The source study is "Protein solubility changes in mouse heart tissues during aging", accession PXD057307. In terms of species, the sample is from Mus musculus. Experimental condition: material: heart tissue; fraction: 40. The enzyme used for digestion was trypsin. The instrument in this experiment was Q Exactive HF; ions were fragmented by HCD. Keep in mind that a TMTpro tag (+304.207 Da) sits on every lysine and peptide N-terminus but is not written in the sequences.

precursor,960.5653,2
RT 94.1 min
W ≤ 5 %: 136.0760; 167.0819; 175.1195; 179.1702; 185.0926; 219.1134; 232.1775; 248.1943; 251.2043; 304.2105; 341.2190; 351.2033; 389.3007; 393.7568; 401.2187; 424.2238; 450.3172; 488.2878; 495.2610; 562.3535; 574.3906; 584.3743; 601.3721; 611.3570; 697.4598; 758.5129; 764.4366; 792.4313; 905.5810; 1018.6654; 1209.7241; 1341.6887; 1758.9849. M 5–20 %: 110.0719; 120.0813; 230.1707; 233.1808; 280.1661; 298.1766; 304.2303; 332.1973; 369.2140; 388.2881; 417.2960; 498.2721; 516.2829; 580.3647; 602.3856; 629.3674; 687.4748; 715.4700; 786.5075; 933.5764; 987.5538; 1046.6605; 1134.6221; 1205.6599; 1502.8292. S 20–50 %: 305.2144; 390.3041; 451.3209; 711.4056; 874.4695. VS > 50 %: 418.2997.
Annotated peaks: 120.0813 [F immonium] | 136.0760 [Y immonium] | 167.0819 [int. PS-H2O] | 185.0926 [int. PS] | 219.1134 [int. AF] | 280.1661 [int. PSL-H2O] | 298.1766 [int. PSL] | 305.2144 [cleaved tag] | 332.1973 [int. LAF] | 369.2140 [int. PSLA] | 390.3041 [a1] | 418.2997 [b1] | 424.2238 [int. FLY] | 451.3209 [y1] | 495.2610 [int. AFLY] | 516.2829 [int. PSLAF] | 562.3535 [y2-H2O] | 574.3906 [a3] | 580.3647 [y2] | 584.3743 [b3-H2O] | 602.3856 [b3] | 629.3674 [int. PSLAFL] | 687.4748 [a4] | 697.4598 [b4-H2O] | 711.4056 [y3] | 715.4700 [b4] | 758.5129 [a5] | 786.5075 [b5] | 874.4695 [y4] | 905.5810 [a6] | 933.5764 [b6] | 987.5538 [y5] | 1018.6654 [a7] | 1046.6605 [b7] | 1134.6221 [y6] | 1205.6599 [y7] | 1209.7241 [b8] | 1502.8292 [y10]
Candidates:
- LPSLAFLYMEK: 0.99
Formula: C79[13C]14H148N14[15N]4O22S
Precursor error: +3.8 ppm
Explained intensity: 82%
Organism: Mus musculus
Neutral mass: 1919.116 Da